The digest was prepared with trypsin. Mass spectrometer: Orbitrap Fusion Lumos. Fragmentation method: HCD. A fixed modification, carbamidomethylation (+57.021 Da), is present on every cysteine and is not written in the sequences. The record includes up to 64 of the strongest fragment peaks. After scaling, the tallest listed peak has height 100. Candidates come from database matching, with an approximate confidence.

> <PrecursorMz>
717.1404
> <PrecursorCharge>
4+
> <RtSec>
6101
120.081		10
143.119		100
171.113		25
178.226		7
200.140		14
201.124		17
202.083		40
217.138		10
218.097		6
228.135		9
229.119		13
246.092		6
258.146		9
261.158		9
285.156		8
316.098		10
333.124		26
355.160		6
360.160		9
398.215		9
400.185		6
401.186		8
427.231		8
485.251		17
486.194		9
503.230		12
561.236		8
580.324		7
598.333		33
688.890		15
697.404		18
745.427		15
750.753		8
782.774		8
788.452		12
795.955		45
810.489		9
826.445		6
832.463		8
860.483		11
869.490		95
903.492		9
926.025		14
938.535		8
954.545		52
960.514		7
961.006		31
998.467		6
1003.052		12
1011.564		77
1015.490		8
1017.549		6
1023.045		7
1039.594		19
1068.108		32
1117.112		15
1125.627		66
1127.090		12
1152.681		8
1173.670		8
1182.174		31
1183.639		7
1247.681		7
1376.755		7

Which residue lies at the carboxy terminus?
Lysine (K).

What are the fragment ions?
imm(F) 120.081, a2 143.119, b2 171.113, int. IN-CO 200.140, int. IS 201.124, int. SN 202.083, int. NM-CO 218.097, int. IN 228.135, int. LD 229.119, int. NM 246.092, b3 258.146, y2 261.158, int. ING 285.156, int. SNM 333.124, b4-NH3 355.160, int. MLD 360.160, y3 398.215, int. DING 400.185, y4 485.251, b5 503.230, y5-H2O 580.324, y5 598.333, y12^2 688.890, y6 697.404, y13^2 745.427, y20^3 750.753, y21^3 788.452, y14^2 795.955, y7 810.489, y15-H2O^2 860.483, y15^2 869.490, y16^2 926.025, y8 938.535, y17^2 954.545, b10-NH3 998.467, y18-NH3^2 1003.052, y18^2 1011.564, b10 1015.490, y9 1039.594, y19^2 1068.108, y20-NH3^2 1117.112, y20^2 1125.627, y10 1152.681, y21^2 1182.174, y22^2 1247.681, y12 1376.755

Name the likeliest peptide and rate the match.
#1 GISNMLDINGLFTLSHITQLVLSHNK [0.99]

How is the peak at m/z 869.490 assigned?
Ion y15^2 is the peak at m/z 869.490: the last 15 residues (FTLSHITQLVLSHNK), charge 2+.